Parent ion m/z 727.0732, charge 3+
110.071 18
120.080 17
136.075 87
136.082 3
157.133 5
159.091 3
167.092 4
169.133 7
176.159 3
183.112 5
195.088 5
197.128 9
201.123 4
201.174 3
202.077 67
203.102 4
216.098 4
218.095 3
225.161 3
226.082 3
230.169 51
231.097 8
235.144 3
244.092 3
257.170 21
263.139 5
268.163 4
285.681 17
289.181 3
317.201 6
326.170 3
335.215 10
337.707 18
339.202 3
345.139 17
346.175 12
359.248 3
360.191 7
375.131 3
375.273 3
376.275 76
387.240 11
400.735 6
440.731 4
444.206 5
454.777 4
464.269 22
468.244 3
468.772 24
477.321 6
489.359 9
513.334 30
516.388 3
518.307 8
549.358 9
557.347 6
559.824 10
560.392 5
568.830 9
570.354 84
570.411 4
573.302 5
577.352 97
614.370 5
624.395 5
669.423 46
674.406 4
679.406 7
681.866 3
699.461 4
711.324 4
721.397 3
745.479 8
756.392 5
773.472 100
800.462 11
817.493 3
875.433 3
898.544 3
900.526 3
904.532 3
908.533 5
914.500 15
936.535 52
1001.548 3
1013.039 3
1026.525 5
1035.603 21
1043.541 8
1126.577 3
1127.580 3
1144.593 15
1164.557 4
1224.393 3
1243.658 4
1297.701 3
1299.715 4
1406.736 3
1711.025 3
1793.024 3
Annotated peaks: {"376.275": "y1", "513.334": "y2", "257.170": "y2^2", "570.354": "y3", "285.681": "y3^2", "669.423": "y4", "335.215": "y4^2", "800.462": "y5", "400.735": "y5^2", "914.500": "y6", "1043.541": "y7", "1144.593": "y8", "1243.658": "y9", "1406.736": "y10", "317.201": "b1", "464.269": "b2", "577.352": "b3", "674.406": "b4", "773.472": "b5", "936.535": "b6", "1035.603": "b7", "359.248": "y1-NH3", "1026.525": "y7-NH3", "1126.577": "y8-H2O", "549.358": "a3", "745.479": "a5", "721.397": "prec-NH3^3", "167.092": "internal-GH-CO", "169.133": "internal-PV-CO", "183.112": "internal-VT-H2O", "195.088": "internal-GH", "197.128": "internal-PV", "201.123": "internal-VT", "203.102": "internal-TE-CO", "216.098": "internal-EN-CO", "226.082": "internal-EN-H2O", "231.097": "internal-TE", "235.144": "internal-VY-CO", "244.092": "internal-EN", "263.139": "internal-VY", "345.139": "internal-TEN", "360.191": "internal-PVY", "375.131": "internal-ENM", "444.206": "internal-VTEN", "110.071": "H immonium", "120.080": "F immonium", "136.075": "Y immonium", "230.169": "tag ion", "1127.580": "y8-H2O 13C"}
What it could be:
- [TMT6plex]-SFIPVYVTENMVGHK[TMT6plex], near certain
Mods: a TMT 6/10/11-plex tag on the N-terminus and a TMT 6/10/11-plex tag on K15 | Mass error: +3.0 ppm | Explained intensity: 75% | Source protein: Small ribosomal subunit protein uS19 (rpsS, A0A0N0IVC5) | Location: 56-70 | Measured neutral mass: 2178.198 Da

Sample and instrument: The origin of the sample is Chryseobacterium sp. P567. The sample: strain: WX1; material: cells; time: 24 h; medium: doxycycline degradation medium. Proteolysis: trypsin. Precursors were fragmented using HCD; instrument: Orbitrap Exploris 480.